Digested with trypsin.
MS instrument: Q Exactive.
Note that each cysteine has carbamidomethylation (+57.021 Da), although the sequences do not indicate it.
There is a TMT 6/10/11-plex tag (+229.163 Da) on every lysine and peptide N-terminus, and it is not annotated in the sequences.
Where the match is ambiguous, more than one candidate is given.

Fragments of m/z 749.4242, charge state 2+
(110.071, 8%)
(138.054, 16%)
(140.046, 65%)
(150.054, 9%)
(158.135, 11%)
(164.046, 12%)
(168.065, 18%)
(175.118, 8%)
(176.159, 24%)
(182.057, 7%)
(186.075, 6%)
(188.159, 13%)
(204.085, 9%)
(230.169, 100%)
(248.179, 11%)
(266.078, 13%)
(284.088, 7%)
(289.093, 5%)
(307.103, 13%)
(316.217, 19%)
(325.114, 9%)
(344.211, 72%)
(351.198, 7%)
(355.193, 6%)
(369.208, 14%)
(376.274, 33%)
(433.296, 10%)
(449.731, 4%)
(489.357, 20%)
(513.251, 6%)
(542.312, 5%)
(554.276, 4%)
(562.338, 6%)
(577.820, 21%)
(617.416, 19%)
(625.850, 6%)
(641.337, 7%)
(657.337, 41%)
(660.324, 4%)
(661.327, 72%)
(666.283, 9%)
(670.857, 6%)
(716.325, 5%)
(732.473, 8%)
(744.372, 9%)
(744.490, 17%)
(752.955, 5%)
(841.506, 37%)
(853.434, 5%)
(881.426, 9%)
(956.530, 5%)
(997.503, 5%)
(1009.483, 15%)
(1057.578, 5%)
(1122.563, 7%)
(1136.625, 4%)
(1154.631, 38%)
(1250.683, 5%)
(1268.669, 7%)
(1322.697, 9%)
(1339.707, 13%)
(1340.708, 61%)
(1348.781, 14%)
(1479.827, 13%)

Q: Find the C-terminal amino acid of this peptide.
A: That is lysine (K).

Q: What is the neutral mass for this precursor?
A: Neutral mass = 2 × (m/z − 1.00728) = 1496.834 Da.

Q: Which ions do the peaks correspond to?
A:
  376.27 y1
  489.36 y2
  617.42 y3
  841.51 y5
  956.53 y6
  1057.58 y7
  1154.63 y8
  577.82 y8++
  344.21 b1
  542.31 b3
  657.34 b4
  744.37 b5
  881.43 b6
  1009.48 b7
  1122.56 b8
  1136.63 y8-H2O
  316.22 a1
  853.43 a6
  666.28 PTDSHQ internal
  110.07 imm. H
  230.17 whole tag

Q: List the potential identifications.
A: NPTDSHQLK (secure)

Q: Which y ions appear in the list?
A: y1, y2, y3, y5, y6, y7 and y8.